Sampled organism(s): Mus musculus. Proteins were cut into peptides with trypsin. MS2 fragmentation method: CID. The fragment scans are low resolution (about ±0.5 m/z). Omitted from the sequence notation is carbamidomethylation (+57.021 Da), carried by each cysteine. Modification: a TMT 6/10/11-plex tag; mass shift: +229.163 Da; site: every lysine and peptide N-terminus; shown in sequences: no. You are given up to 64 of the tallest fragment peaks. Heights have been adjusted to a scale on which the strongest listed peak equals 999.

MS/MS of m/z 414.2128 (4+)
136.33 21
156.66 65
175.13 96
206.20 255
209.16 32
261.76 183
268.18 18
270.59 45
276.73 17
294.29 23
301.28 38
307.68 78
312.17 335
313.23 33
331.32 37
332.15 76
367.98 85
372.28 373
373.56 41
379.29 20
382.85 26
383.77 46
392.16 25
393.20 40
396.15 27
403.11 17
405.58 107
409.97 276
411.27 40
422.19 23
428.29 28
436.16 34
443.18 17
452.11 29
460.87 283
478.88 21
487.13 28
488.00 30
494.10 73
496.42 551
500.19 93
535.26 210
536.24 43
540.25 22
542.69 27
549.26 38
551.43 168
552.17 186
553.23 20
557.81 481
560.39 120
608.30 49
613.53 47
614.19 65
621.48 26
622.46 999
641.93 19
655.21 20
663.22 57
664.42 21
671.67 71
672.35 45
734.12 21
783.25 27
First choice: AAYQAHQDEVHR
Reliability: 0.99
Mods: only the fixed ones
Mass error: -0.1 ppm
Bond coverage: 11 of 11
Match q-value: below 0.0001
From protein: Janus kinase and microtubule-interacting protein 1 (Jakmip1, Q8BVL9)
Observed mass: 1652.822 Da
Fragment assignments: {"y1": 175.13, "y2": 312.17, "y3": 411.27, "y3++": 206.20, "y4": 540.25, "y6++": 392.16, "y7++": 460.87, "y8++": 496.42, "y9++": 560.39, "b1": 301.28, "b2": 372.28, "b3": 535.26, "b7++": 500.19, "b8++": 557.81, "b9++": 622.46, "y3-H2O": 393.20, "y9-H2O++": 551.43, "y6+++ or y4-H2O++": 261.76, "b5++ or y9-H2O+++": 367.98, "prec-H2O++++": 409.97, "b3 isotope": 536.24}